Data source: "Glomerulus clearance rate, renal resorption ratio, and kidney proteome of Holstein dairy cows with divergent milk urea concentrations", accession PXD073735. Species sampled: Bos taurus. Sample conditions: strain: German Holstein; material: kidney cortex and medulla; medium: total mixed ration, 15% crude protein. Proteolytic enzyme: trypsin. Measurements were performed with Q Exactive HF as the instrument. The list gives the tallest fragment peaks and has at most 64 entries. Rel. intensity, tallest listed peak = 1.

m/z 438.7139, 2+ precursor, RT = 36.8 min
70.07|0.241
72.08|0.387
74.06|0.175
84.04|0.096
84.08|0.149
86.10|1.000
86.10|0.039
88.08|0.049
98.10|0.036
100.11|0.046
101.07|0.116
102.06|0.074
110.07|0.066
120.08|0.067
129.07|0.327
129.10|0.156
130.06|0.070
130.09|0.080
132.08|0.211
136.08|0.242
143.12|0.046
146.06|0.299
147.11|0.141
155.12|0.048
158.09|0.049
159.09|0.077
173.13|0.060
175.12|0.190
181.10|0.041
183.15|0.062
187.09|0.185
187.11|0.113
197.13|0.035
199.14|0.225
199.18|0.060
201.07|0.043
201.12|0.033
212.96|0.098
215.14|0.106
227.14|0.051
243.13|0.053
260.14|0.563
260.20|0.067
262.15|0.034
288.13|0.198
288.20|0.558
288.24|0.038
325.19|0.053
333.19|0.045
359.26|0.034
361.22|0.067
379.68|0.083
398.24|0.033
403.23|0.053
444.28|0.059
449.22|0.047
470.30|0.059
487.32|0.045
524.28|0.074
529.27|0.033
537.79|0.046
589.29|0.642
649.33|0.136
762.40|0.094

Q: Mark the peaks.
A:
* 74.06 = a1
* 84.04 = immonium E-18
* 86.10 = immonium L/I
* 102.06 = immonium E
* 158.09 = y1-17
* 159.09 = immonium W
* 175.12 = y1
* 260.14 = a2
* 288.13 = b2
* 288.20 = y2
* 379.68 = y6-17^2+
* 403.23 = y3
* 589.29 = y5

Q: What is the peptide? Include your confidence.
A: TWGEDLR [0.95]

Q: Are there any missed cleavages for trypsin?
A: Missed cleavages: none.

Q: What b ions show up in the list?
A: b2.